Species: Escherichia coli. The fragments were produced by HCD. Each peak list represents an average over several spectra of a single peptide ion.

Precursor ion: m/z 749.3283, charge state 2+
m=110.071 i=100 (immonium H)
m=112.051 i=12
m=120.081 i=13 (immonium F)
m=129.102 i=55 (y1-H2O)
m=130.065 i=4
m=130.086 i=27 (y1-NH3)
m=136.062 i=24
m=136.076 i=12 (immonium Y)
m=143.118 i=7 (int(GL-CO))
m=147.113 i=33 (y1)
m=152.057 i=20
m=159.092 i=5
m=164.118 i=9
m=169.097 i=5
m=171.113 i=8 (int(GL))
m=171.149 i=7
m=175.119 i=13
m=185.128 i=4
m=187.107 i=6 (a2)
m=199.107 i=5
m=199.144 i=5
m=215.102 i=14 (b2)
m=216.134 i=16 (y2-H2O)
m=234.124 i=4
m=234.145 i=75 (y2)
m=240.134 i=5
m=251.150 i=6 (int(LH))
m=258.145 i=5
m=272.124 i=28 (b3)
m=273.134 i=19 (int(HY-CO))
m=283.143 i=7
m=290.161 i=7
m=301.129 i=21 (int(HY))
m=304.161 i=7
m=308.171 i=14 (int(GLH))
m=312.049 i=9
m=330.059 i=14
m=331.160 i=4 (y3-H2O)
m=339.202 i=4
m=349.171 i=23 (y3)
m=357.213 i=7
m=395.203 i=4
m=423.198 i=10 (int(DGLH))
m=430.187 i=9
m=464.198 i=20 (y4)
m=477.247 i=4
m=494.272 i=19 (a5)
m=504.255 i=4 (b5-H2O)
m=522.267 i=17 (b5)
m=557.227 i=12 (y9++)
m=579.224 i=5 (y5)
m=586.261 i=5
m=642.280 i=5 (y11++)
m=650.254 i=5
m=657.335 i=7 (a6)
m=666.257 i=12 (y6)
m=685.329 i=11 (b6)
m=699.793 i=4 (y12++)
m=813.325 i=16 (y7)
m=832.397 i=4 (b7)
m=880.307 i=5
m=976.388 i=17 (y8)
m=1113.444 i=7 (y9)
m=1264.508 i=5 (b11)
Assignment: VDGLHYFSDN[Deamidated]DSK [0.99]
Modified residues: deamidation on N10 | Molecular formula: C65H92N16O25 | Bonds covered: 12 of 12